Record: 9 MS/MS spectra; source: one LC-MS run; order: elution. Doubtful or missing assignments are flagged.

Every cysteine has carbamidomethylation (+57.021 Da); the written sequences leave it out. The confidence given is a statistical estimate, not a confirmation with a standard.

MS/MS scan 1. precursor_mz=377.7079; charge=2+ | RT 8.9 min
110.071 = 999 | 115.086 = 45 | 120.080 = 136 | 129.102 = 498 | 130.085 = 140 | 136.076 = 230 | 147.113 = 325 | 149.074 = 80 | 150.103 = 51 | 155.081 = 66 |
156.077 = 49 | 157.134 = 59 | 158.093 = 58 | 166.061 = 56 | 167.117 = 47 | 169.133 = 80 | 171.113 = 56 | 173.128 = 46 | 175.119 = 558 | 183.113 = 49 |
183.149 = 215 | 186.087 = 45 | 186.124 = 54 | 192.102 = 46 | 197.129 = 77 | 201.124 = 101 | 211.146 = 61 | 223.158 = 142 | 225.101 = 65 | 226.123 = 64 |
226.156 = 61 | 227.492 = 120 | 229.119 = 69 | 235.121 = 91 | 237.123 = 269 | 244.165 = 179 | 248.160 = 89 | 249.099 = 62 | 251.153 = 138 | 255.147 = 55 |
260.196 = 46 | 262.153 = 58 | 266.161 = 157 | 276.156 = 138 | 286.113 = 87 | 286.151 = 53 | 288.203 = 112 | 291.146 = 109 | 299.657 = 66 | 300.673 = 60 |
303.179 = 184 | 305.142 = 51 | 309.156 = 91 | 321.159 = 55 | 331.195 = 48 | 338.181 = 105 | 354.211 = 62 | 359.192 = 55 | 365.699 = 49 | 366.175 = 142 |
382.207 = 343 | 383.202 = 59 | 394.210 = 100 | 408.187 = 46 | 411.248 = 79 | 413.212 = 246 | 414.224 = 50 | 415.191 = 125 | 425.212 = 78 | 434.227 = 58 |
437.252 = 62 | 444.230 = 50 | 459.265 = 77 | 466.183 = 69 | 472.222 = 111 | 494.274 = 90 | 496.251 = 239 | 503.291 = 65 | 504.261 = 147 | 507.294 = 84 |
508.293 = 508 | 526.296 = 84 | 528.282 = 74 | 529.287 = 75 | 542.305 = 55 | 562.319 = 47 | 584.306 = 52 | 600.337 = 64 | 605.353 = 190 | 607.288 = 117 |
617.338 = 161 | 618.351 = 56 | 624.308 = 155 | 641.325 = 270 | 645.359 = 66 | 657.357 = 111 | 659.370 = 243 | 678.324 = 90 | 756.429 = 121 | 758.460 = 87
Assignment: PGPATSPK
Reliability: fair
Could also be: nothing close
Peak labels: 129.102 (y1-H2O); 130.085 (y1-NH3); 147.113 (y1); 155.081 (b2); 226.156 (y2-H2O); 244.165 (y2); 300.673 (y6++); 331.195 (y3); 503.291 (y5); 600.337 (y6); 657.357 (y7)

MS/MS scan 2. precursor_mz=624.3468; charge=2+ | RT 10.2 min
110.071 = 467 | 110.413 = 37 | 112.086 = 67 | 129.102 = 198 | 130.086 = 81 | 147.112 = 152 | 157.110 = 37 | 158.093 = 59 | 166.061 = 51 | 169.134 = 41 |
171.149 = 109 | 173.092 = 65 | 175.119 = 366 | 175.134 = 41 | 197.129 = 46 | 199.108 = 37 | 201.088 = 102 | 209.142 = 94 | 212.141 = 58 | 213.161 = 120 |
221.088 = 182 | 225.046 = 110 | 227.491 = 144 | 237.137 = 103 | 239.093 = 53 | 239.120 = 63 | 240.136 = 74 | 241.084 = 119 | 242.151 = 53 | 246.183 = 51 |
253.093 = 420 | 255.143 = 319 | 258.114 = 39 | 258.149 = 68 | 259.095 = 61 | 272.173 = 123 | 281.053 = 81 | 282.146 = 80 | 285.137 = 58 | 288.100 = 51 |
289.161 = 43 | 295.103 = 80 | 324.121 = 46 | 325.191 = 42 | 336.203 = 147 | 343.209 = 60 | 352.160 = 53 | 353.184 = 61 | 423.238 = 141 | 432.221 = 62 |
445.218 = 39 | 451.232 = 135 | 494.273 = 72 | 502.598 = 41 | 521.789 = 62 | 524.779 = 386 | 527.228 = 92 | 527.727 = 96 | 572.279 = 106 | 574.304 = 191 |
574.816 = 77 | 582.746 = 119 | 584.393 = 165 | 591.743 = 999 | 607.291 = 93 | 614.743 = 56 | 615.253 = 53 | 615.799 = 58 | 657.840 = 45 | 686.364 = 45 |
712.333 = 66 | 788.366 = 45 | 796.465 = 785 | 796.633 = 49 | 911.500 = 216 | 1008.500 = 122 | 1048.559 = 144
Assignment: VVHDPDKLAPR as its M+1 isotope
Reliability: firm
Could also be: nothing close
Peak labels: 110.071 (imm H); 112.086 (imm R-NH3); 157.110 (y1-H2O); 158.093 (y1-NH3); 171.149 (a2); 175.119 (y1); 255.143 (y2-NH3); 272.173 (y2); 336.203 (b3); 343.209 (y3); 352.160 (internal VHD); 423.238 (a4); 451.232 (b4); 524.779 (y9++); 574.304 (y10++); 584.393 (y5); 796.465 (y7); 911.500 (y8); 1048.559 (y9)

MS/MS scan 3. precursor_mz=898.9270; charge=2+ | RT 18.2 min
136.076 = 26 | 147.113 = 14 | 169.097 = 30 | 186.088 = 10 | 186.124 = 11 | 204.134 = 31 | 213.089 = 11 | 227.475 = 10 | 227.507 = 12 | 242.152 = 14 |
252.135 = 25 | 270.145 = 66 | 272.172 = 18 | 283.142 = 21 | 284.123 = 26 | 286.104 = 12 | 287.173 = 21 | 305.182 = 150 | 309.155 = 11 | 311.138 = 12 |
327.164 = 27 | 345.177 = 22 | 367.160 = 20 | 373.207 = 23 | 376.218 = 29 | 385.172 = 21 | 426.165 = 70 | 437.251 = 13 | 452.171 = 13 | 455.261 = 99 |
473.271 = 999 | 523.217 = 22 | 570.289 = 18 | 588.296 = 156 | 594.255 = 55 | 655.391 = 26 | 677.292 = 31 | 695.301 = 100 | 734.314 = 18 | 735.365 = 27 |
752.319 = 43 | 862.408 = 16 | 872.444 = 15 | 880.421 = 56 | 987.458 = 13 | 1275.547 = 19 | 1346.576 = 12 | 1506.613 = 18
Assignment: VSASDEDFSLKEDGLGK
Reliability: speculative
Could also be: nothing close
Peak labels: 147.113 (y1); 169.097 (b2-H2O); 186.124 (y2-H2O); 204.134 (y2); 327.164 (b4-H2O); 345.177 (b4)

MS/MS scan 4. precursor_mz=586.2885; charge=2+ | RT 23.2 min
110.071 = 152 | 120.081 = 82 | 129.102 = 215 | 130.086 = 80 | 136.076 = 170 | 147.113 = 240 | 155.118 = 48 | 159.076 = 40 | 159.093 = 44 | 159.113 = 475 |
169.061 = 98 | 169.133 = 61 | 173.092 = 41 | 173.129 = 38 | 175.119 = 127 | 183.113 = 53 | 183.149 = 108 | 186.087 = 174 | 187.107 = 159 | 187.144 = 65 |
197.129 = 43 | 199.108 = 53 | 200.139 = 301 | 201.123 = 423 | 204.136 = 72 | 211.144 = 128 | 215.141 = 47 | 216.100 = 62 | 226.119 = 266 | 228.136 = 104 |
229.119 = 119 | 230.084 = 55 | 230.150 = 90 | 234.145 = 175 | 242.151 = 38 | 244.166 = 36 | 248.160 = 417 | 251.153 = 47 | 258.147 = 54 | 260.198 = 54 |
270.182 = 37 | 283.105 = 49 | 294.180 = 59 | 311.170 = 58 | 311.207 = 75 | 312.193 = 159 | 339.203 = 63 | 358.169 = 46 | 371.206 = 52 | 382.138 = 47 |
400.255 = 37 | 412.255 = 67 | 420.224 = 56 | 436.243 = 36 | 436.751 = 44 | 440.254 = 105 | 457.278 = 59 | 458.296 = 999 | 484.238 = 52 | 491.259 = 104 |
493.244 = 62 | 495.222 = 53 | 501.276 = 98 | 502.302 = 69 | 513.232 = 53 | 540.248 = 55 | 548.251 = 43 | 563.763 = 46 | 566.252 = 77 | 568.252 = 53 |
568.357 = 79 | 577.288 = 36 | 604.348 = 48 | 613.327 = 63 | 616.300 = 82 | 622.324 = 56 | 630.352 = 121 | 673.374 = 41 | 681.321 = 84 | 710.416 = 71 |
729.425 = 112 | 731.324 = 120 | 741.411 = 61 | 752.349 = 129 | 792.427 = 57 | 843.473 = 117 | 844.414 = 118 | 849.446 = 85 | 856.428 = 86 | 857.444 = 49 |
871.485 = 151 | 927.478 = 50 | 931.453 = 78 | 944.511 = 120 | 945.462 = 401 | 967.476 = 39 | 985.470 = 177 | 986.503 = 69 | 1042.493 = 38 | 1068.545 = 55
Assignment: SVEDHLAWSK
Reliability: firm
Could also be: nothing close
Peak labels: 110.071 (imm H); 129.102 (y1-H2O); 130.086 (y1-NH3); 147.113 (y1); 159.093 (imm W); 159.113 (a2); 187.107 (b2); 234.145 (y2); 371.206 (y6++); 382.138 (internal EDH); 420.224 (y3); 484.238 (y8-H2O++); 491.259 (y4); 493.244 (y8++); 495.222 (internal EDHL); 513.232 (b9++); 577.288 (precursor-H2O++); 604.348 (y5); 681.321 (b6); 741.411 (y6); 752.349 (b7); 856.428 (y7); 967.476 (y8-H2O); 985.470 (y8)

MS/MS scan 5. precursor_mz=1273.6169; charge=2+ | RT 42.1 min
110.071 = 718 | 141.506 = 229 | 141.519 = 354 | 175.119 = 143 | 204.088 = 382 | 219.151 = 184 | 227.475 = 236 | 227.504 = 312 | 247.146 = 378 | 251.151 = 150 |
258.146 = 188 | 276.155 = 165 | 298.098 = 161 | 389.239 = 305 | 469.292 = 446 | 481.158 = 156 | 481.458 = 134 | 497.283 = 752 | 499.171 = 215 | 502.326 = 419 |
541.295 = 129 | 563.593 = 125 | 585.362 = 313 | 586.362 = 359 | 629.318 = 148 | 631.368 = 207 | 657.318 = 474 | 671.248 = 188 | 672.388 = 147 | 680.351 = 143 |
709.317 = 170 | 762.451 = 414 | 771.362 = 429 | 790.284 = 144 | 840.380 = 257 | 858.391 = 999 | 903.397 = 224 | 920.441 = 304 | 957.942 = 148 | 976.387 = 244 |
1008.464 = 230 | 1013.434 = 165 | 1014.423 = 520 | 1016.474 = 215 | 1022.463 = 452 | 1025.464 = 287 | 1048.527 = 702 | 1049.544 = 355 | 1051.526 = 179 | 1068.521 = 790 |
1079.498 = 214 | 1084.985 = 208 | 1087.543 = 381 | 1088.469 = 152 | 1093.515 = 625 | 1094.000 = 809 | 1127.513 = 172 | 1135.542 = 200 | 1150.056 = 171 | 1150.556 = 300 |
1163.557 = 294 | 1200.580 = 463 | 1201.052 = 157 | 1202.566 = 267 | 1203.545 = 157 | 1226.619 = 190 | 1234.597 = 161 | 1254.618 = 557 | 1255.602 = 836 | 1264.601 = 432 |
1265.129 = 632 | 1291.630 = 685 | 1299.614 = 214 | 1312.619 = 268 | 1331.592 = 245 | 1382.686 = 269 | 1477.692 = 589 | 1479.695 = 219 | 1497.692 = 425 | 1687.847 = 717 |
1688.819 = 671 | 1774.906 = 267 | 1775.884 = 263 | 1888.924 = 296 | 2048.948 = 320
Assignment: FVIHCNSPIWGADKCEELLEK as its M+1 isotope
Reliability: firm
Could also be: nothing close
Peak labels: 110.071 (imm H); 219.151 (a2); 247.146 (b2); 251.151 (internal IH); 258.146 (y2-H2O); 276.155 (y2); 298.098 (internal HC); 389.239 (y3); 469.292 (a4); 497.283 (b4); 499.171 (internal HCNS); 502.326 (y4); 631.368 (y5); 657.318 (b5); 771.362 (b6); 840.380 (b7-H2O); 858.391 (b7); 903.397 (y7-NH3); 920.441 (y7); 957.942 (b16++); 1013.434 (b17-H2O++); 1016.474 (y17-NH3++); 1022.463 (b17++); 1048.527 (y8); 1068.521 (b9); 1084.985 (y18-NH3++); 1093.515 (y18++); 1135.542 (b19++); 1150.056 (y19++); 1150.556 (y19++ isotope); 1163.557 (y9); 1226.619 (a10); 1234.597 (y10); 1254.618 (b10); 1264.601 (precursor-NH3++); 1291.630 (y11); 1382.686 (b12); 1477.692 (y12); 1479.695 (b13-H2O); 1497.692 (b13); 1687.847 (y14); 1888.924 (y16); 2048.948 (y17)

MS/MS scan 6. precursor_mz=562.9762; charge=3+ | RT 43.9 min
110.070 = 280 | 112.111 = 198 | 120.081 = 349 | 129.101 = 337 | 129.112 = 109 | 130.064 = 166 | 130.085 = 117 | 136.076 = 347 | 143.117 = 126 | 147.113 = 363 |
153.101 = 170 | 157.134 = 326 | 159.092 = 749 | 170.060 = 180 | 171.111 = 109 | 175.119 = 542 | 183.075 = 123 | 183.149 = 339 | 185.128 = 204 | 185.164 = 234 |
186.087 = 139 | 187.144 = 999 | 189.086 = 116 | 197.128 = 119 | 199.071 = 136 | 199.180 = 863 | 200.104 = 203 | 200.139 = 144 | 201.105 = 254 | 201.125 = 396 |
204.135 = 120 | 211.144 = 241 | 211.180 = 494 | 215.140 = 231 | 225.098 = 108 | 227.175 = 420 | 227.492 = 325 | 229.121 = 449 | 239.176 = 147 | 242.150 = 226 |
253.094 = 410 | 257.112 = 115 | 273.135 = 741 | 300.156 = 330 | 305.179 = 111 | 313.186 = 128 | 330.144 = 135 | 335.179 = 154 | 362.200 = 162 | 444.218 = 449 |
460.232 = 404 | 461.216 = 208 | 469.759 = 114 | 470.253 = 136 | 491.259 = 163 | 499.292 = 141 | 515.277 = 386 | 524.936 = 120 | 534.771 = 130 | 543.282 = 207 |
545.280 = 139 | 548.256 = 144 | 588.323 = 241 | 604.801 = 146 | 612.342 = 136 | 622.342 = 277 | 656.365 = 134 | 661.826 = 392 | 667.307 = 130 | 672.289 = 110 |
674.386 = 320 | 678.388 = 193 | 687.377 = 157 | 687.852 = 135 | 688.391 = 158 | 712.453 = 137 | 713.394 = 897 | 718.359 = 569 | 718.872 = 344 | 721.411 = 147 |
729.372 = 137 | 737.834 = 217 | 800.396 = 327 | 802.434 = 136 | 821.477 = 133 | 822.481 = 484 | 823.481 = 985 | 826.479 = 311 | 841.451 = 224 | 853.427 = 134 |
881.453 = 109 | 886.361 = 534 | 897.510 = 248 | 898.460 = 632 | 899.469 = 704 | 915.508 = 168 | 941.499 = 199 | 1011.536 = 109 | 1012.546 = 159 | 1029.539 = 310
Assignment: TIPMTINDIVKPGMR as its M+1 isotope
Reliability: good
Could also be: nothing close
Peak labels: 129.112 (imm R); 175.119 (y1); 187.144 (a2); 197.128 (b2-H2O); 215.140 (b2); 460.232 (y4); 491.259 (y13+++); 515.277 (y9++); 588.323 (y5); 622.342 (y11++); 687.852 (y12++); 897.510 (y8-H2O); 915.508 (y8); 1011.536 (y9-H2O); 1012.546 (y9-H2O isotope); 1029.539 (y9)

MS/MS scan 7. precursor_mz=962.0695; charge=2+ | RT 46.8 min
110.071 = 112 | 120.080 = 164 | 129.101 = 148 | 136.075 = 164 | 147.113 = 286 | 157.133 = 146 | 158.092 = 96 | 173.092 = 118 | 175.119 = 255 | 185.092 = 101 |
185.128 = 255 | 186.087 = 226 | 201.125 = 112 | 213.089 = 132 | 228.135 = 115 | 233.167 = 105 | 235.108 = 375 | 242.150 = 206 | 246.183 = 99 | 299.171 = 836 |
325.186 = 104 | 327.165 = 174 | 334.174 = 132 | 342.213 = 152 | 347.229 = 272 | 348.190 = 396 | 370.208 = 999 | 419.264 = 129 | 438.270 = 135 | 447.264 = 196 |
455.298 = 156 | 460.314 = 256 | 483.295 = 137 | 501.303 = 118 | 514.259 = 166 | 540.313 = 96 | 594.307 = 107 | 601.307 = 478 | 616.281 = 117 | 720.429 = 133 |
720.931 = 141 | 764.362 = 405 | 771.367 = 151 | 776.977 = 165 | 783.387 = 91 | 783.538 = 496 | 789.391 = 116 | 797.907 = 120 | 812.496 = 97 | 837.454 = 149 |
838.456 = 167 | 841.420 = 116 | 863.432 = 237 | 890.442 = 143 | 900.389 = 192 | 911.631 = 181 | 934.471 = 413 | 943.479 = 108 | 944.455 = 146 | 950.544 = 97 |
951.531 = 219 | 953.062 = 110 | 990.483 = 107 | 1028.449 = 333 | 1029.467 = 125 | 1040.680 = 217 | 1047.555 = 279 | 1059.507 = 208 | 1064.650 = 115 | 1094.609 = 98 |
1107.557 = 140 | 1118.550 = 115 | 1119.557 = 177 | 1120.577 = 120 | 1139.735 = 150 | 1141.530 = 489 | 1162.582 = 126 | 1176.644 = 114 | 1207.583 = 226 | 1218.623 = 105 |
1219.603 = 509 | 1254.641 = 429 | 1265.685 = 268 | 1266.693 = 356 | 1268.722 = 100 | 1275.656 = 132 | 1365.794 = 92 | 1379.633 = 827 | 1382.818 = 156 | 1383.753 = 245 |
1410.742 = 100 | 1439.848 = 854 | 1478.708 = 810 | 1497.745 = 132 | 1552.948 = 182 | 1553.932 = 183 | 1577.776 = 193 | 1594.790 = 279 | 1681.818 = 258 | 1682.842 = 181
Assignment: ALNALGQDVEKPLILTVK as its M+1 isotope
Reliability: firm
Could also be: nothing close
Peak labels: 129.101 (y1-H2O); 147.113 (y1); 157.133 (a2); 185.128 (b2); 242.150 (internal ALG); 246.183 (y2); 299.171 (b3); 342.213 (a4); 347.229 (y3); 370.208 (b4); 455.298 (a5); 460.314 (y4); 483.295 (b5); 540.313 (b6); 720.429 (y13++); 720.931 (y13++ isotope); 776.977 (y14++); 783.387 (b8); 783.538 (y7); 812.496 (y15++); 911.631 (y8); 953.062 (precursor-NH3++); 1040.680 (y9); 1139.735 (y10); 1365.794 (y12-NH3); 1382.818 (y12); 1439.848 (y13); 1552.948 (y14)

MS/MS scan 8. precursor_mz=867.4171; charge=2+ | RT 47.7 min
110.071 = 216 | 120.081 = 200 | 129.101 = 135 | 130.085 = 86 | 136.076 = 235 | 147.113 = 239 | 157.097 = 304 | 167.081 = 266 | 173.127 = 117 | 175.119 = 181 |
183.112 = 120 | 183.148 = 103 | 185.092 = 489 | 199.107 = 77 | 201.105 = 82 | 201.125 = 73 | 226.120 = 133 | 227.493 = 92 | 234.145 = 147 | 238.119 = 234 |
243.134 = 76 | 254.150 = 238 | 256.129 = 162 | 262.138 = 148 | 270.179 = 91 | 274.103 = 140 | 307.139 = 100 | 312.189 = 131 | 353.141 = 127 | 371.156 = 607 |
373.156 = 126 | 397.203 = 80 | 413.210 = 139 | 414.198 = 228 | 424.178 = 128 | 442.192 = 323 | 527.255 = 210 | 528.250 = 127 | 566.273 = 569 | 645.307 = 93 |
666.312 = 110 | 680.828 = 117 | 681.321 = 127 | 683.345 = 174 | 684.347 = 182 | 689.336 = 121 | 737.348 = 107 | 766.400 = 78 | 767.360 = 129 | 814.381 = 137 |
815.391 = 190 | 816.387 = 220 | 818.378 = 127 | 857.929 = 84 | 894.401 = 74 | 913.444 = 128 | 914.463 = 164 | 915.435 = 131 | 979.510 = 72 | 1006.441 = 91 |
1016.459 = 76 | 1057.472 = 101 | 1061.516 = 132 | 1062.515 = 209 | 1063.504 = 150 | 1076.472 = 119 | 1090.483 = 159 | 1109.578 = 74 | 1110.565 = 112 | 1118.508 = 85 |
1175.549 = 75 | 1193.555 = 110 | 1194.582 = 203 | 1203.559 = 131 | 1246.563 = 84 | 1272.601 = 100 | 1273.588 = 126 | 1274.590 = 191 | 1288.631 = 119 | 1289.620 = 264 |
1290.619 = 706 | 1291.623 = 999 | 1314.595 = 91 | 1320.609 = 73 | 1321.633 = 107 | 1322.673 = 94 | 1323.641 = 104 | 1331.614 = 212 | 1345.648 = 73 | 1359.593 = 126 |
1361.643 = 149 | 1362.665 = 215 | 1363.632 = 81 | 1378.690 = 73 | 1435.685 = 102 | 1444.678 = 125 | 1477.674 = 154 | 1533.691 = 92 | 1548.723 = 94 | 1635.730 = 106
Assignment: VTAMQLYECQLIDK, carrying a sodium ion in place of a proton (+21.982 Da) at an undetermined site
Reliability: tentative
Could also be: nothing close
Peak labels: 129.101 (y1-H2O); 130.085 (y1-NH3); 136.076 (imm Y); 147.113 (y1); 173.127 (a2); 183.112 (b2-H2O); 201.125 (b2); 254.150 (b3-H2O); 262.138 (y2); 666.312 (y10++); 767.360 (y12++); 1090.483 (y8); 1203.559 (y9); 1314.595 (y10-NH3); 1331.614 (y10); 1359.593 (b11); 1533.691 (y12)

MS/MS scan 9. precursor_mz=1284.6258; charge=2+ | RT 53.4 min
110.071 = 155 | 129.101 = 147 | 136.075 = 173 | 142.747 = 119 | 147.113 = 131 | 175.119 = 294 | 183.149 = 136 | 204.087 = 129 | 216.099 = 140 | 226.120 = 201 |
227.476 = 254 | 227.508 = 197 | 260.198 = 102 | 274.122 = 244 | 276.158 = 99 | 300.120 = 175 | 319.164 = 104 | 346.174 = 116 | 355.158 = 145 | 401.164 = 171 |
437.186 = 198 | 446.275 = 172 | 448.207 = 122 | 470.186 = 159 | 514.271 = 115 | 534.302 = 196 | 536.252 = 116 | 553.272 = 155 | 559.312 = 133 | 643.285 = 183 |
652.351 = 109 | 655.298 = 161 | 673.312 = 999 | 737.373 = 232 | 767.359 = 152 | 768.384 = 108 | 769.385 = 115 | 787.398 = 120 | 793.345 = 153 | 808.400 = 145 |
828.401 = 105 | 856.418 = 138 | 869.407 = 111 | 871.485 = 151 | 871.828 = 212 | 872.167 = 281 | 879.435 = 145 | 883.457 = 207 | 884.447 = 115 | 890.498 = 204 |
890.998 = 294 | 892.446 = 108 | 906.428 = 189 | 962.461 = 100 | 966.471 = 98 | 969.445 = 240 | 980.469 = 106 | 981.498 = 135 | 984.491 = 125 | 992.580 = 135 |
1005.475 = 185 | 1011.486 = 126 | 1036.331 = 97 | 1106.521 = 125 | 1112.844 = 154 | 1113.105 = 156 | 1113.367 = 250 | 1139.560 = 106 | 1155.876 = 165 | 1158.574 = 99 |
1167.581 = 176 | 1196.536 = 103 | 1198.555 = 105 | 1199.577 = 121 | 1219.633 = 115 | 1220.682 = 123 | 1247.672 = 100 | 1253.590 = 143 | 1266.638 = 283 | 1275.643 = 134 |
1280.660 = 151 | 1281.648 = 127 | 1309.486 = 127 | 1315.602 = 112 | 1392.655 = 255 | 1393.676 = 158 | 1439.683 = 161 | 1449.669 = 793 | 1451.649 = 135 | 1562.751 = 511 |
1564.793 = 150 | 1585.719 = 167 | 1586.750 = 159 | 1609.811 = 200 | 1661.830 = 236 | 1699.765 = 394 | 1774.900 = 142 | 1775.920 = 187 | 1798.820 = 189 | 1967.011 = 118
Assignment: NTSEFDVLVIGGGATGSGCALDAVTR as its M+1 isotope
Reliability: good
Could also be: nothing close
Peak labels: 175.119 (y1); 216.099 (b2); 446.275 (y4); 793.345 (b7); 879.435 (y19-NH3++); 906.428 (b8); 962.461 (y9); 1005.475 (b9); 1106.521 (y11); 1158.574 (b11-NH3); 1167.581 (y24-H2O++); 1392.655 (y15); 1449.669 (y16); 1562.751 (y17); 1661.830 (y18); 1774.900 (y19)

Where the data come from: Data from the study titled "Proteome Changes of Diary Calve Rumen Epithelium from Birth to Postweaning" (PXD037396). organism=Bos taurus. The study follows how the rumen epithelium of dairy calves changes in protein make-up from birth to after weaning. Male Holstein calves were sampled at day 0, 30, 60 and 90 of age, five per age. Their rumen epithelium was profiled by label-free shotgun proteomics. Digested with trypsin. Fragmentation was carried out by HCD, with Q Exactive HF as the instrument.